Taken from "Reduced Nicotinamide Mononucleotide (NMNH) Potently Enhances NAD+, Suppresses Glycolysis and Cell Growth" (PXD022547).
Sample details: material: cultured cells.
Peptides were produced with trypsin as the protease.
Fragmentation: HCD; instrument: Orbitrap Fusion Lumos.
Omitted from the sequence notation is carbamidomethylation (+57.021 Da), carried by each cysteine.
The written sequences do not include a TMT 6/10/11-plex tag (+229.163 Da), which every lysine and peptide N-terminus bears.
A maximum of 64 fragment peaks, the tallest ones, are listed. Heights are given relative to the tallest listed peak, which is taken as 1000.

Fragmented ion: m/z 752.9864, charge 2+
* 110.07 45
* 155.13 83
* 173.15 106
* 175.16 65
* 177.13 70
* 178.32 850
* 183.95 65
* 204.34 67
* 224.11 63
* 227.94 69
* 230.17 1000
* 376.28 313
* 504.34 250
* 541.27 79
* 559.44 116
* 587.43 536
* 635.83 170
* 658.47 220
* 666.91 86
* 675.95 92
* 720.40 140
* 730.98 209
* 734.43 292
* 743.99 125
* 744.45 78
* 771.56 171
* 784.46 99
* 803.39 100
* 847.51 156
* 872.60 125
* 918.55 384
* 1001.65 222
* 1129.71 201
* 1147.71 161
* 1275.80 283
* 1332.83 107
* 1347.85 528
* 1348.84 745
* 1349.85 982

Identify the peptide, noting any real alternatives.
  KAITEQK, probability 99%

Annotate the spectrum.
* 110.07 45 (unknown)
* 155.13 83 (unknown)
* 173.15 106 (unknown)
* 175.16 65 (unknown)
* 177.13 70 (unknown)
* 178.32 850 (unknown)
* 183.95 65 (unknown)
* 204.34 67 (unknown)
* 224.11 63 (unknown)
* 227.94 69 (unknown)
* 230.17 1000 (cleaved tag)
* 376.28 313 (y1)
* 504.34 250 (y2)
* 541.27 79 (unknown)
* 559.44 116 (a1)
* 587.43 536 (b1)
* 635.83 170 (unknown)
* 658.47 220 (b2)
* 666.91 86 (unknown)
* 675.95 92 (unknown)
* 720.40 140 (unknown)
* 730.98 209 (unknown)
* 734.43 292 (y4)
* 743.99 125 (parent-18^2)
* 744.45 78 (unknown)
* 771.56 171 (b3)
* 784.46 99 (unknown)
* 803.39 100 (unknown)
* 847.51 156 (y5)
* 872.60 125 (b4)
* 918.55 384 (y6)
* 1001.65 222 (b5)
* 1129.71 201 (b6)
* 1147.71 161 (unknown)
* 1275.80 283 (unknown)
* 1332.83 107 (unknown)
* 1347.85 528 (unknown)
* 1348.84 745 (unknown)
* 1349.85 982 (unknown)

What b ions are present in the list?
b1, b2, b3, b4, b5 and b6.